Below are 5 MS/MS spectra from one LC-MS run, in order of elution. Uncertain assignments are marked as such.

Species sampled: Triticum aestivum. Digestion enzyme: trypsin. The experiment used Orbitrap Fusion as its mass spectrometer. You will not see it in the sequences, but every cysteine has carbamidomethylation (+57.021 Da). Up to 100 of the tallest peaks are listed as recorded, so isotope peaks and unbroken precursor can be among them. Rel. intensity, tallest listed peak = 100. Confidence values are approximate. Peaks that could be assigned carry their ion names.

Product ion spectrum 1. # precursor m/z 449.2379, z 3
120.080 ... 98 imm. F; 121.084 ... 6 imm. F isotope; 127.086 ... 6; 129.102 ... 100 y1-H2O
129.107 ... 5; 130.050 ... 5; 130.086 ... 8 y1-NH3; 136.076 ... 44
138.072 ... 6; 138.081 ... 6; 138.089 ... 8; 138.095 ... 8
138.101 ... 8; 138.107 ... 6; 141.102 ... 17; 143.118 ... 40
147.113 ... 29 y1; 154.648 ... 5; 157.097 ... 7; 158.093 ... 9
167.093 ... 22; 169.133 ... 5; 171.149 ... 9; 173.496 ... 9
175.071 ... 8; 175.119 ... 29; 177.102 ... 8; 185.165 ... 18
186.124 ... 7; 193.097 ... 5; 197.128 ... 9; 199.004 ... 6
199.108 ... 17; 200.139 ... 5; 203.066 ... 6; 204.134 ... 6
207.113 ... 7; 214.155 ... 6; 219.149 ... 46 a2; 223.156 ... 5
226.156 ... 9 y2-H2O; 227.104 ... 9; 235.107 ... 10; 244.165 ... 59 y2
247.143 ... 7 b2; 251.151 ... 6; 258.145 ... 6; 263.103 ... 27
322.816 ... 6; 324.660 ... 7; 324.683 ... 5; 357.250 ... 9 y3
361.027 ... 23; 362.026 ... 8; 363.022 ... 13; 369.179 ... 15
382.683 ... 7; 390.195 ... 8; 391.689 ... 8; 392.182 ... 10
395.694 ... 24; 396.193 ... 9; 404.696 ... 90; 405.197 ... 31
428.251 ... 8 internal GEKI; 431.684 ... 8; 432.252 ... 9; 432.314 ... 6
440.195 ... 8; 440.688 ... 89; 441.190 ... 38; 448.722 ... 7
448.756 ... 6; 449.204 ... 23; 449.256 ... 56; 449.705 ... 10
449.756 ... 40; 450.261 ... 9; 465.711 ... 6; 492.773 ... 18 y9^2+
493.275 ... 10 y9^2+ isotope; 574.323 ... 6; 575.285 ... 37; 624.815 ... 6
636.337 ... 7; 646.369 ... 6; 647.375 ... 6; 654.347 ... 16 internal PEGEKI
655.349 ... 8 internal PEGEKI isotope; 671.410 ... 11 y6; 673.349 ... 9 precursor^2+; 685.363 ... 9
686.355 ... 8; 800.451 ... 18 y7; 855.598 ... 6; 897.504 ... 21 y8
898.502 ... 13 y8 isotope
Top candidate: VFDSPEGEKIPK - 99%

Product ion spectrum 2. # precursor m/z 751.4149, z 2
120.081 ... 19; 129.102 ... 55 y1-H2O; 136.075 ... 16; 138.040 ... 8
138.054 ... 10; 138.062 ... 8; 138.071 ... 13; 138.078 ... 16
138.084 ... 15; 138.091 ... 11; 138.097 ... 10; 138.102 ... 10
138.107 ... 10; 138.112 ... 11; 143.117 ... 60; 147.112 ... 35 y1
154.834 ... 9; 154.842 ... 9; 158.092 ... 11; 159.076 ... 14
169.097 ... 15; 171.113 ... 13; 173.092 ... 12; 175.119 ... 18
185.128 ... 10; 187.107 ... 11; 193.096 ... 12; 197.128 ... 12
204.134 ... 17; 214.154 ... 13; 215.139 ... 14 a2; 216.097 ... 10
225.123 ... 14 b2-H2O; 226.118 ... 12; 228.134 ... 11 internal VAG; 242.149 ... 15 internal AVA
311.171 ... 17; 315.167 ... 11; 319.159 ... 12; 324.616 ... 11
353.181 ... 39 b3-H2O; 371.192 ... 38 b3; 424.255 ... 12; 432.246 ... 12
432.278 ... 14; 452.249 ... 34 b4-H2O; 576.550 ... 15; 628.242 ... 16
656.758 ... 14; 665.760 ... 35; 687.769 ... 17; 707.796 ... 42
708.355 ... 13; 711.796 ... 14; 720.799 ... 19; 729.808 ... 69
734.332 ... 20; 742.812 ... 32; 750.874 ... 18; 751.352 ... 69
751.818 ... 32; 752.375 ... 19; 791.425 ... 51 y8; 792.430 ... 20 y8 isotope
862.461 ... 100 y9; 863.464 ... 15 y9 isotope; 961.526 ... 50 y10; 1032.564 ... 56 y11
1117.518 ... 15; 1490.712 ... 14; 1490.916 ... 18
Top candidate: ELQVAVAGGSTQTIK - 90%

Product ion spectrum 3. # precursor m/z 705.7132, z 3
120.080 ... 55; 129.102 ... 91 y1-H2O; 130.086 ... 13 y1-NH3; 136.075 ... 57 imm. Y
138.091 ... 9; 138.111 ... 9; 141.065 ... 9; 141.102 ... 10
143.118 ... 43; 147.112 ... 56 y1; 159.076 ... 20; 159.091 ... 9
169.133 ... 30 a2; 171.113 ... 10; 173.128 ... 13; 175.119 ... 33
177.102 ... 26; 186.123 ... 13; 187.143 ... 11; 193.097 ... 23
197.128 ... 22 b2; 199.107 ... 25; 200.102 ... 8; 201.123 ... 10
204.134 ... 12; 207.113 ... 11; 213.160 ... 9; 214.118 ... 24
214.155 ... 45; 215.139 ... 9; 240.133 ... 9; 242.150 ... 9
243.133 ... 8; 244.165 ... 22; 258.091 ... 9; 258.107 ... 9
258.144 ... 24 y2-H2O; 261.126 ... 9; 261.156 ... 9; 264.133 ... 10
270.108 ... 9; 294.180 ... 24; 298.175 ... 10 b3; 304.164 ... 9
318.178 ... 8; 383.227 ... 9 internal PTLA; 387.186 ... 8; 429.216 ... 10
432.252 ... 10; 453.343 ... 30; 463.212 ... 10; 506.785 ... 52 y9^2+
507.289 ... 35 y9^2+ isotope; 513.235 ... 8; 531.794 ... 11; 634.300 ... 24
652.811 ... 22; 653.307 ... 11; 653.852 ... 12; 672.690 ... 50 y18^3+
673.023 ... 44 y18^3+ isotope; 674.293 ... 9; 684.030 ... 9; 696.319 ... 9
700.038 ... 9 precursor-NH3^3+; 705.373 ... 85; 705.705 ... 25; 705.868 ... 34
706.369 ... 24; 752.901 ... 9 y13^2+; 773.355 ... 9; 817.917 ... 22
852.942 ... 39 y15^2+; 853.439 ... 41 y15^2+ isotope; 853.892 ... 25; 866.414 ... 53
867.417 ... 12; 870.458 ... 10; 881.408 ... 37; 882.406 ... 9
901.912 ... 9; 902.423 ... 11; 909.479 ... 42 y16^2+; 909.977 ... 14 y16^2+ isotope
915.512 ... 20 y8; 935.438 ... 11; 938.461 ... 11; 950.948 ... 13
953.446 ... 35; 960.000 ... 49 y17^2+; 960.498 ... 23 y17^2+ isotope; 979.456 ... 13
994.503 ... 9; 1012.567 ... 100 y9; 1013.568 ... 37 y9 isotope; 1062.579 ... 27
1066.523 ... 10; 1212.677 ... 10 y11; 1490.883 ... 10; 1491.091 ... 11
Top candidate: VPTLAEEYSLPPKEVSVEK - 90%

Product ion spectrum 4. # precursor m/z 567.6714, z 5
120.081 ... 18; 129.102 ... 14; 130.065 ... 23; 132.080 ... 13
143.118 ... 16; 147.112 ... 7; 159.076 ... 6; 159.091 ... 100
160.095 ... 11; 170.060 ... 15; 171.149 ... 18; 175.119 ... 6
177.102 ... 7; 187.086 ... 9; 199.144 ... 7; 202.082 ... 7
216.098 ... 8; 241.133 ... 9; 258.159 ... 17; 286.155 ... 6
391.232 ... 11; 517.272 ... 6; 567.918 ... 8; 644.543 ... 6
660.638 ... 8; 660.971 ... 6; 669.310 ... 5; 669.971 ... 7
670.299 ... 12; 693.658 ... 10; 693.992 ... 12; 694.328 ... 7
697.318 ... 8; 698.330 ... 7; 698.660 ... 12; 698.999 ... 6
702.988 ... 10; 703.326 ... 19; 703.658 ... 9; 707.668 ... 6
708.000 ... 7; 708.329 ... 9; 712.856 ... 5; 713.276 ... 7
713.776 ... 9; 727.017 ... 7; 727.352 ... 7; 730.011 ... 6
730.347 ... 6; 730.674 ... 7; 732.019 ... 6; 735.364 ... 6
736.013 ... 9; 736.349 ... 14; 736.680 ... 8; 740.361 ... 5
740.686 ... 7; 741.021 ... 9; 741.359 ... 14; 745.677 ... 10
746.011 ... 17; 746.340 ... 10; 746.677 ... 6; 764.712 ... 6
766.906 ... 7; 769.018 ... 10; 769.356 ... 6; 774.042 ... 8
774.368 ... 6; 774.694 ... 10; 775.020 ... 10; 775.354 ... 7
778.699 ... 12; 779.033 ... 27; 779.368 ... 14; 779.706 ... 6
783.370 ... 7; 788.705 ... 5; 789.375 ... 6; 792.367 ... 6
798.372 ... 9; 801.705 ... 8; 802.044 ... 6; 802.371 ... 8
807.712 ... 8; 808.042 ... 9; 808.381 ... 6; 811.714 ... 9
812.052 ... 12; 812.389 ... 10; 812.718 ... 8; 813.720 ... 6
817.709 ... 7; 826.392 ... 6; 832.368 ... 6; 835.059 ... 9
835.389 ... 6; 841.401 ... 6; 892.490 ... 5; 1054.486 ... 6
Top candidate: no peptide assigned

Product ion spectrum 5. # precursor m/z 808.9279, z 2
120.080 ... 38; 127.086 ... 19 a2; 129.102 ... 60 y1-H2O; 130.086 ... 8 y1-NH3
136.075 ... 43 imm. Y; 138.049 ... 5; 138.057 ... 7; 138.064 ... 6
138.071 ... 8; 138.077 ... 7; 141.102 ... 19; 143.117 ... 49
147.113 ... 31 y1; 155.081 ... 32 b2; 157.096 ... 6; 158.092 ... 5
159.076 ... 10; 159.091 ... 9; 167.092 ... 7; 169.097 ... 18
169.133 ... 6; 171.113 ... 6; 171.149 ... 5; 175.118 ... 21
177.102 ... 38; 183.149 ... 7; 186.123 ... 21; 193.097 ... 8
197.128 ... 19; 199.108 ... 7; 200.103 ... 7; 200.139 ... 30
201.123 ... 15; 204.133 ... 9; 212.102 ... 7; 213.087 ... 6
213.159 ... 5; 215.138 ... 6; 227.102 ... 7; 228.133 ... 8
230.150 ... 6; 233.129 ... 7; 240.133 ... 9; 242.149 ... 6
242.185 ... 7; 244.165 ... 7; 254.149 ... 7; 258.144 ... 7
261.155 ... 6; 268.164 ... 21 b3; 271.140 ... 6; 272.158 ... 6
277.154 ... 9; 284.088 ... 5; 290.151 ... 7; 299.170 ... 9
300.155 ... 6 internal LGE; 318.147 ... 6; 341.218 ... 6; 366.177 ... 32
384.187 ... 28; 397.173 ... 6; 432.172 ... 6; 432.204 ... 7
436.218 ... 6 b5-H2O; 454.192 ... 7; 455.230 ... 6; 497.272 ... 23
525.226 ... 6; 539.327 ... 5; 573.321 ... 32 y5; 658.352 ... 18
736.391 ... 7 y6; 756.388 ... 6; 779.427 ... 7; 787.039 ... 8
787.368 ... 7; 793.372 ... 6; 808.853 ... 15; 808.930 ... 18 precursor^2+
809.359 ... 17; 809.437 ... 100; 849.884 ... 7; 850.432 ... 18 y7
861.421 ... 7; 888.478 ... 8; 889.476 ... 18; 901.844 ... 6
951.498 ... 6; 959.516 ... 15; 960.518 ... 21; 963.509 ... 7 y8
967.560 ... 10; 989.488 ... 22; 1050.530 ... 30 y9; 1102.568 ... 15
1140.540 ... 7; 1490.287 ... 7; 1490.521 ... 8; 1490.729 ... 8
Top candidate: GPLGELSLNYPTEVK - 95%